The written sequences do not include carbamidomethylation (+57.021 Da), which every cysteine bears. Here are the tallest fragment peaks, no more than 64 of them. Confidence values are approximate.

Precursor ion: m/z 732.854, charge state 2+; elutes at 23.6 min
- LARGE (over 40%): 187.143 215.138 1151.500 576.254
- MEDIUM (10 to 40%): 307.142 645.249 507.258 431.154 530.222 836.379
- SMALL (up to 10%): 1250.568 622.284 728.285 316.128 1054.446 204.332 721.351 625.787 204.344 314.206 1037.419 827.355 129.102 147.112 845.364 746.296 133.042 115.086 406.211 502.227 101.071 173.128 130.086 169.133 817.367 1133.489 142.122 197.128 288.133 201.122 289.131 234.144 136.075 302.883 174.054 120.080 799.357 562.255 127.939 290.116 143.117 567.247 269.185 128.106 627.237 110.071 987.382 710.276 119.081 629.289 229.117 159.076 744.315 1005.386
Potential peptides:
* TIVPW(+31.99)DVDTVCK [90%]
Modified residues: dioxidation on W5; Formula: C64H101N15O22S; Matched intensity: 85%; Cleavages seen: 10 of 11; Source protein: 2-oxoisovalerate dehydrogenase subunit beta, mitochondrial (Bckdhb, Q6P3A8); Organism: Mus musculus
Assigned peaks: {"147.11": "y1", "307.14": "y2", "406.21": "y3", "507.26": "y4", "622.28": "y5", "721.35": "y6", "836.38": "y7", "1054.45": "y8", "1151.50": "y9", "576.25": "y9++", "1250.57": "y10", "625.79": "y10++", "215.14": "b2", "314.21": "b3", "129.10": "y1-H2O", "130.09": "y1-NH3", "289.13": "y2-H2O", "290.12": "y2-NH3", "1037.42": "y8-NH3", "1133.49": "y9-H2O", "567.25": "y9-H2O++", "197.13": "b2-H2O", "187.14": "a2", "173.13": "internal-TV-CO", "201.12": "internal-TV", "288.13": "internal-PW(+31.99)-CO", "316.13": "internal-PW(+31.99)", "431.15": "internal-PW(+31.99)D", "530.22": "internal-VPW(+31.99)D", "645.25": "internal-PW(+31.99)DVD", "746.30": "internal-PW(+31.99)DVDT", "133.04": "immonium C(cam)"}

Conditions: The sample derives from Mus musculus. The peptides result from digestion with trypsin. The instrument in this experiment was Q Exactive; ions were fragmented by HCD.